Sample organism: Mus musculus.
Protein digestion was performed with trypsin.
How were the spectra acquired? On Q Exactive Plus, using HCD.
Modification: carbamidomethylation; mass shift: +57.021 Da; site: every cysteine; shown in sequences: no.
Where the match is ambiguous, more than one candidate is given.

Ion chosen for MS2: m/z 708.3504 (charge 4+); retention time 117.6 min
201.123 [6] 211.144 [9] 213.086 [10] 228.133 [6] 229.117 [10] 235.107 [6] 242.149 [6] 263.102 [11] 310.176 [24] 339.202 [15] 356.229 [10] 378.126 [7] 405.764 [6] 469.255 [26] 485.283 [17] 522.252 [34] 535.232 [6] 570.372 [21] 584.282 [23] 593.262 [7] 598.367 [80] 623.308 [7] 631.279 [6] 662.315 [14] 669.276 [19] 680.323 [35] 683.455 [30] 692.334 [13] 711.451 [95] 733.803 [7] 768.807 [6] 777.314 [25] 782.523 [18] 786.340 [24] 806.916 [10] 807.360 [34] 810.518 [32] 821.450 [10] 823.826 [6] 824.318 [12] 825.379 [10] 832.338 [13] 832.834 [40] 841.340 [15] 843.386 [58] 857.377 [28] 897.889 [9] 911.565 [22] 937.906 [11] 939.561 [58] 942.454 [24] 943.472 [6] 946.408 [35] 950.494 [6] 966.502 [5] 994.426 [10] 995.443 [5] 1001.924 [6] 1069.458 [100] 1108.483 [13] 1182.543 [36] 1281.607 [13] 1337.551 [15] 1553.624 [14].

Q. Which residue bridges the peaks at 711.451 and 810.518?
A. Gap: 99.067 | Match: valine (V) | Residue mass: 99.068

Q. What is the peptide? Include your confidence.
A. RTVAGIIVEPIQSEGGDNHASDDFFR (0.99)

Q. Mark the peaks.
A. internal TV at 201.12, internal PI at 211.14, internal VAG at 228.13, internal VE at 229.12, internal DF-CO at 235.11, internal IQ at 242.15, internal DF at 263.10, internal PIQ at 339.20, b7++ at 356.23, internal DDF at 378.13, b8++ at 405.76, y3 at 469.26, b5 at 485.28, a6 at 570.37, y4 at 584.28, b6 at 598.37, y17+++ at 631.28, y12++ at 669.28, a7 at 683.46, b7 at 711.45, y13++ at 733.80, y14-NH3++ at 768.81, y14++ at 777.31, a8 at 782.52, y6 at 786.34, b8 at 810.52, y15-H2O++ at 832.34, y15-NH3++ at 832.83, y15++ at 841.34, y7 at 857.38, y16++ at 897.89, a9 at 911.57, y17-NH3++ at 937.91, b9 at 939.56, y17++ at 946.41, y18-H2O++ at 1001.92, y9 at 1108.48, y12 at 1337.55, y14 at 1553.62

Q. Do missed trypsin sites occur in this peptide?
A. missed=1; after R1.

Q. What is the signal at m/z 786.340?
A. m/z 786.340 represents y6, namely the last 6 residues (SDDFFR), charge 1+.

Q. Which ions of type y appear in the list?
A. y3, y4, y6, y7, y9, y12, y13, y14, y15, y16 and y17.

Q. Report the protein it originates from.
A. 4-aminobutyrate aminotransferase, mitochondrial (Abat, P61922), residues 285 to 310.